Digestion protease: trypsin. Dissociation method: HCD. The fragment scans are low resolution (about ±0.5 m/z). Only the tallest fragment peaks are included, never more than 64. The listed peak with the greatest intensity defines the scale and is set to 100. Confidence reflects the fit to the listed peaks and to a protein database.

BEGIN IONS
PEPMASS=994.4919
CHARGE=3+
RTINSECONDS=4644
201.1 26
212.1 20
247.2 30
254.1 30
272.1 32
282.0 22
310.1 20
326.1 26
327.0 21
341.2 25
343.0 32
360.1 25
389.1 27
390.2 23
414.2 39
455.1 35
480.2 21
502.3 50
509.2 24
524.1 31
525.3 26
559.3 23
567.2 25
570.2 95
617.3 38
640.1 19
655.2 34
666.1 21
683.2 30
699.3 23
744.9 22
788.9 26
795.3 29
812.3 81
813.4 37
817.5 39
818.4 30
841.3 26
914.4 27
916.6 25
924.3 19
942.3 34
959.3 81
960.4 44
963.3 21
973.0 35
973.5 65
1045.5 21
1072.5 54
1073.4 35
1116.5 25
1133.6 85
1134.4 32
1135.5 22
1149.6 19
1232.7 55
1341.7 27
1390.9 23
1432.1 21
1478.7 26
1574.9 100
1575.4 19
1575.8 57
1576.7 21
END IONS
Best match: [+57.0215]-GPDQDIEFIYTAPSSAVC[+57.0215]GVSLDIGGKK
Estimated confidence: medium
Peak assignments: 212.1 = b2; 310.1 = b3-NH3; 389.1 = y4; 455.1 = b4; 480.2 = b8^2+; 502.3 = y5; 567.2 = y11^2+; 570.2 = b5; 617.3 = y6; 666.1 = b6-NH3; 683.2 = b6; 795.3 = b7-NH3; 812.3 = b7; 813.4 = b7 iso1; 817.5 = y8; 916.6 = y9; 924.3 = y26^3+; 942.3 = b8-NH3; 959.3 = b8; 960.4 = b8 iso1; 973.5 = y10; 1072.5 = b9; 1073.4 = b9 iso1; 1116.5 = y11-NH3; 1133.6 = y11; 1134.4 = y11 iso1; 1232.7 = y12; 1574.9 = y16